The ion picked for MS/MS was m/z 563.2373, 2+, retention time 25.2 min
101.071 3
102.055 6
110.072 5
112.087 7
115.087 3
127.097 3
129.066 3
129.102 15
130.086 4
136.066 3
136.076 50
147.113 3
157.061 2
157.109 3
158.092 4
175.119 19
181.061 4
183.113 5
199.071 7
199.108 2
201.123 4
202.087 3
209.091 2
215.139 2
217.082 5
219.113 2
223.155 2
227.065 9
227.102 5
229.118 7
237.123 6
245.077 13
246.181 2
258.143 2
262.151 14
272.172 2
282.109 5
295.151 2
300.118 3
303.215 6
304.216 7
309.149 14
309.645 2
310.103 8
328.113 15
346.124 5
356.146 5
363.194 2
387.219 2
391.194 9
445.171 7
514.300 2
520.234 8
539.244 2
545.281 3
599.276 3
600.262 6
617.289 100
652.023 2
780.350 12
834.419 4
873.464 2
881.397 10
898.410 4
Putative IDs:
- EDTYPEESR - 99%
Modified residues: none
Matched intensity: 67%
Bonds covered: 7 of 8
From protein: Zinc finger CCCH domain-containing protein 13 (ZC3H13, Q5T200)
Protein positions: 519-527
Species: Homo sapiens
Precursor neutral mass: 1124.460 Da
Residues whose order the peaks leave open: E1-D2
Annotation:
m/z 617.289: y5
m/z 136.076: immonium Y
m/z 175.119: y1
m/z 328.113: b3-H2O
m/z 262.151: y2
m/z 309.149: y5^2+
m/z 245.077: b2
m/z 780.350: y6
m/z 881.397: y7
m/z 227.065: b2-H2O
m/z 391.194: y3
m/z 520.234: y4
m/z 112.087: immonium R-NH3
m/z 600.262: y5-NH3
m/z 102.055: a1
m/z 356.146: internal-PEE
m/z 217.082: a2
m/z 346.124: b3
m/z 227.102: internal-PE
m/z 158.092: y1-NH3
m/z 157.109: y1-H2O
m/z 599.276: y5-H2O
m/z 199.108: internal-PE-CO
m/z 209.091: internal-PE-H2O

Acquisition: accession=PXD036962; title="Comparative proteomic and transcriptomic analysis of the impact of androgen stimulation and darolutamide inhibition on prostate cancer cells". In terms of species, the sample is from Homo sapiens. Sample details: strain: VCaP; material: prostate cancer cell line. Proteins were subjected to digestion with trypsin. Spectra were acquired by HCD fragmentation; the instrument was Q Exactive Plus.